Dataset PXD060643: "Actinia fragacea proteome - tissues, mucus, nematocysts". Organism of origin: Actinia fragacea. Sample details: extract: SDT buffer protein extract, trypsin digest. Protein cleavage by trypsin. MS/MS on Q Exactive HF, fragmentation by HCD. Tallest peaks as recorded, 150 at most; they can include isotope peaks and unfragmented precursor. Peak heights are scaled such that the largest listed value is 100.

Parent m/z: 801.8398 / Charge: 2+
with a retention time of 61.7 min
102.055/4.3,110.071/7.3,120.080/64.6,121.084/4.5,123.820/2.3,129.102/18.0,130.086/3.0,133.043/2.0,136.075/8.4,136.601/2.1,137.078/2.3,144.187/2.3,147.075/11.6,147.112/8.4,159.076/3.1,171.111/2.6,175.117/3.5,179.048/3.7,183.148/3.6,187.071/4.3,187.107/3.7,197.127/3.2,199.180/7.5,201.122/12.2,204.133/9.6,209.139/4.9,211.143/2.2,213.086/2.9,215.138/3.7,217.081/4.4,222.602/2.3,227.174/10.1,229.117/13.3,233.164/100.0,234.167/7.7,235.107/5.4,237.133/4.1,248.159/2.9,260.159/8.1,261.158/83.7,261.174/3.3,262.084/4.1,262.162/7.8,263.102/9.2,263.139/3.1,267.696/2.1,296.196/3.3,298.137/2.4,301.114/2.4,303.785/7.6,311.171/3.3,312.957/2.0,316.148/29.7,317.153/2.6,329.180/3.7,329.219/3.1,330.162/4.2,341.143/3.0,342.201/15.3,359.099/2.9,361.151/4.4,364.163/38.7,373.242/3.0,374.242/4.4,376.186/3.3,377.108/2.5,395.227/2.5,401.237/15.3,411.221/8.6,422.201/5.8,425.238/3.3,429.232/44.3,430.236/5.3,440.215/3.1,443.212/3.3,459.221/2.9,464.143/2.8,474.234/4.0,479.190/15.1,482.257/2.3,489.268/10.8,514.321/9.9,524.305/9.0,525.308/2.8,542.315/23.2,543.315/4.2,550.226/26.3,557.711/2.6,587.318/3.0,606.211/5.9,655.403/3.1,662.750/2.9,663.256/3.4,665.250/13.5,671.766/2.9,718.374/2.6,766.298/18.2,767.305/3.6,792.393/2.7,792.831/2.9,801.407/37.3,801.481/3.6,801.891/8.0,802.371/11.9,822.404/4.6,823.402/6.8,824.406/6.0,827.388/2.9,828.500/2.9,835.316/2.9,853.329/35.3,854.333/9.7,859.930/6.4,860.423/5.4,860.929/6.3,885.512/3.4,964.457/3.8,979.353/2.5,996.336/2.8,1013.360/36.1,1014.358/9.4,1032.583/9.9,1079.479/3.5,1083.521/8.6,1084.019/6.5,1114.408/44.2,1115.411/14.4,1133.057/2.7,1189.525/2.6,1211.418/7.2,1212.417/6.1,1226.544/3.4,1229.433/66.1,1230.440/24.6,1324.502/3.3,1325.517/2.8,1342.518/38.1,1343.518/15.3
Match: FLLDTC(+57.02)STDADC(+57.02)GK
How sure: firm, 99%
Explained intensity: 63%; Bond coverage: 12 of 13; Precursor neutral mass: 1601.665 Da
Fragment matches: 233.16 [a2], 261.16 [b2], 1229.43 [y11], 120.08 [immonium F], 1114.41 [y10], 364.16 [y3], 1342.52 [y12], 1013.36 [y9], 853.33 [y8], 550.23 [y5], 1230.44 [y11 M+1], 766.30 [y7], 129.10 [y1-H2O], 1343.52 [y12 M+1], 342.20 [int. LLD], 479.19 [y4], 1115.41 [y10 M+1], 665.25 [y6], 229.12 [int. LD], 201.12 [int. LD-CO], 489.27 [b4], 227.17 [int. LL], 854.33 [y8 M+1], 204.13 [y2], 1014.36 [y9 M+1], 147.11 [y1], 262.16 [b2 M+1], 234.17 [a2 M+1], 199.18 [int. LL-CO], 1211.42 [y11-H2O], 1212.42 [y11-H2O M+1], 606.21 [y11-H2O++], 121.08 [immonium F M+1], 374.24 [b3], 217.08 [int. DT], 187.07 [int. DA], 330.16 [int. LDT], 262.08 [int. TC(+57.02)], 187.11 [y2-NH3], 767.31 [y7 M+1], 1324.50 [y12-H2O], 159.08 [int. DA-CO], 130.09 [y1-NH3], 359.10 [int. DTC(+57.02)-H2O], 835.32 [y8-H2O], 792.83 [precursor-H2O++], 671.77 [y12++], 464.14 [int. DTC(+57.02)S], 996.34 [y9-NH3], 557.71 [y10++], 377.11 [int. DTC(+57.02)], 133.04 [immonium C(cam)]